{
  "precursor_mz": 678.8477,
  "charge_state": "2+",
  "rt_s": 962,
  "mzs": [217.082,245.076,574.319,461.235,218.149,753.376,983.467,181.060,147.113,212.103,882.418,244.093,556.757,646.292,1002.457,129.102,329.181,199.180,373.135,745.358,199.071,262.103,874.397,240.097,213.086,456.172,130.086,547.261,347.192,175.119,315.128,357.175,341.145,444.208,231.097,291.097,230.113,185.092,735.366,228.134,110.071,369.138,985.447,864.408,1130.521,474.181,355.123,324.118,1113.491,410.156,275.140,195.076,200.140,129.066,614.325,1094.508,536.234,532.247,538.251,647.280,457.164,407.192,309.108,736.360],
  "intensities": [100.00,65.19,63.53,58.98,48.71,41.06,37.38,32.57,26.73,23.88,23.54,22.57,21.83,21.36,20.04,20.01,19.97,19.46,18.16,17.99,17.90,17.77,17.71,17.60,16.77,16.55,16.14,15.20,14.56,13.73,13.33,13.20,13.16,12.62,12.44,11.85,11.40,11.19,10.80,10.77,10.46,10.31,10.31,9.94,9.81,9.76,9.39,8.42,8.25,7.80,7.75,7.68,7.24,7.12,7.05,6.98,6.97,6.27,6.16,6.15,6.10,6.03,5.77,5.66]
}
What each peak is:
m/z 556.757: y9-H2O^2
m/z 646.292: y5
m/z 1002.457: y8
m/z 199.180: a2
m/z 745.358: y6
m/z 874.397: y7
m/z 175.119: y1
m/z 1130.521: y9
m/z 1113.491: y9-NH3
m/z 532.247: y4
Peptide call: LLQQEVNNNER (0.90)
Mods: none
Molecular formula: C55H93N19O21
Matched intensity: 13%
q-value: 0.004

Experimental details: Proteins were digested with trypsin. Setup: Q Exactive, HCD.